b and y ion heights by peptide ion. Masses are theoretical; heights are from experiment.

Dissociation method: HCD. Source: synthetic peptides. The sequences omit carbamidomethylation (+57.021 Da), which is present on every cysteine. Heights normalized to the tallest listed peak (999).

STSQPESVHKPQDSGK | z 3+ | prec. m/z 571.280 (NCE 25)
mz=189.087, intensity=186, ion=b2; mz=291.166, intensity=31, ion=y3; mz=404.178, intensity=40, ion=b4; mz=448.733, intensity=13, ion=y8^2; mz=498.267, intensity=9, ion=y9^2; mz=541.783, intensity=25, ion=y10^2
mz=606.304, intensity=18, ion=y11^2; mz=631.305, intensity=50, ion=y6; mz=654.831, intensity=999, ion=y12^2; mz=711.336, intensity=11, ion=b13^2; mz=718.860, intensity=66, ion=y13^2; mz=759.400, intensity=16, ion=y7
mz=762.376, intensity=635, ion=y14^2; mz=812.900, intensity=20, ion=y15^2; mz=896.458, intensity=9, ion=y8; mz=1308.654, intensity=13, ion=y12

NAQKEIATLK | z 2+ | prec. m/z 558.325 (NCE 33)
mz=147.113, intensity=876, ion=y1; mz=186.087, intensity=432, ion=b2; mz=260.197, intensity=468, ion=y2; mz=286.145, intensity=13, ion=b5^2; mz=314.146, intensity=422, ion=b3; mz=342.687, intensity=14, ion=b6^2
mz=361.245, intensity=344, ion=y3; mz=378.206, intensity=21, ion=b7^2; mz=401.755, intensity=111, ion=y7^2; mz=428.730, intensity=42, ion=b8^2; mz=432.282, intensity=420, ion=y4; mz=465.785, intensity=156, ion=y8^2
mz=501.303, intensity=547, ion=y9^2; mz=545.366, intensity=423, ion=y5; mz=571.283, intensity=241, ion=b5; mz=674.408, intensity=854, ion=y6; mz=684.367, intensity=179, ion=b6; mz=755.405, intensity=138, ion=b7
mz=802.503, intensity=999, ion=y7; mz=856.452, intensity=187, ion=b8; mz=930.562, intensity=410, ion=y8; mz=969.536, intensity=43, ion=b9; mz=1001.599, intensity=41, ion=y9

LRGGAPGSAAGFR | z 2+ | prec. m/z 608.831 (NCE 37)
mz=175.119, intensity=421, ion=y1; mz=270.192, intensity=191, ion=b2; mz=322.187, intensity=17, ion=y2; mz=327.214, intensity=15, ion=b3; mz=348.693, intensity=60, ion=b8^2; mz=379.209, intensity=72, ion=y3
mz=381.698, intensity=133, ion=y8^2; mz=384.212, intensity=75, ion=b9^2; mz=419.730, intensity=31, ion=b10^2; mz=448.241, intensity=17, ion=b11^2; mz=450.246, intensity=73, ion=y4; mz=455.272, intensity=169, ion=b5
mz=521.283, intensity=62, ion=y5; mz=552.289, intensity=145, ion=y12^2; mz=608.315, intensity=701, ion=y6; mz=665.337, intensity=110, ion=y7; mz=696.379, intensity=101, ion=b8; mz=762.389, intensity=784, ion=y8
mz=767.416, intensity=168, ion=b9; mz=833.426, intensity=75, ion=y9; mz=838.453, intensity=155, ion=b10; mz=890.448, intensity=136, ion=y10; mz=895.474, intensity=304, ion=b11; mz=947.469, intensity=999, ion=y11
mz=1042.543, intensity=77, ion=b12